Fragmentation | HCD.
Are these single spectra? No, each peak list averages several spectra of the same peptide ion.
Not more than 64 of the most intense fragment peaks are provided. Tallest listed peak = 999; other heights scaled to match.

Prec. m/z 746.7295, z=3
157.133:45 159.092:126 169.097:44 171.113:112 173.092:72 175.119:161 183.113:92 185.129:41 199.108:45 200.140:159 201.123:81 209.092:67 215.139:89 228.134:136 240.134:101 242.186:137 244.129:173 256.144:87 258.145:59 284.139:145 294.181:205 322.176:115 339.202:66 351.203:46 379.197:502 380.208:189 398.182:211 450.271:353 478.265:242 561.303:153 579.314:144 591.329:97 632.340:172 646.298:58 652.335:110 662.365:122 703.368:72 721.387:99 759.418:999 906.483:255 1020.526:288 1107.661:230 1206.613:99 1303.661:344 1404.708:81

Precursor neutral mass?
The m/z less the proton mass (1.00728), all multiplied by 3, is 2237.167 Da.

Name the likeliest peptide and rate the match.
Q(pyro)PIGVTAAITPWNFPAAMITR (99%)

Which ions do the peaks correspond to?
* 157.13 = internal AI-CO
* 159.09 = Imm-W
* 169.10 = internal PA
* 171.11 = internal IG
* 173.09 = internal TA
* 175.12 = y1
* 183.11 = internal VT-H2O
* 185.13 = internal AI
* 199.11 = internal TP
* 201.12 = internal VT
* 209.09 = b2
* 215.14 = internal IT
* 240.13 = internal PAA
* 244.13 = internal TAA
* 256.14 = internal PW-CO
* 258.15 = internal GVT
* 284.14 = internal PW
* 294.18 = a3
* 322.18 = b3
* 351.20 = a4
* 379.20 = b4
* 398.18 = internal PWN
* 450.27 = a5
* 478.27 = b5
* 561.30 = b6-H2O
* 579.31 = b6
* 591.33 = y5
* 632.34 = b7-H2O
* 652.34 = y11++
* 662.37 = y6
* 721.39 = b8
* 759.42 = y7
* 906.48 = y8
* 1020.53 = y9
* 1206.61 = y10
* 1303.66 = y11
* 1404.71 = y12

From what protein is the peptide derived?
Succinate-semialdehyde dehydrogenase [NADP(+)] GabD (gabD, P25526), residues 145 to 165.

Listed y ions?
y1, y5, y6, y7, y8, y9, y10, y11 and y12.

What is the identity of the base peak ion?
Peak at m/z 759.418, assigned y7: the last 7 residues (PAAMITR), charge 1+.

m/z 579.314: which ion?
m/z 579.314: b6, the first 6 residues (QPIGVT), charge 1+.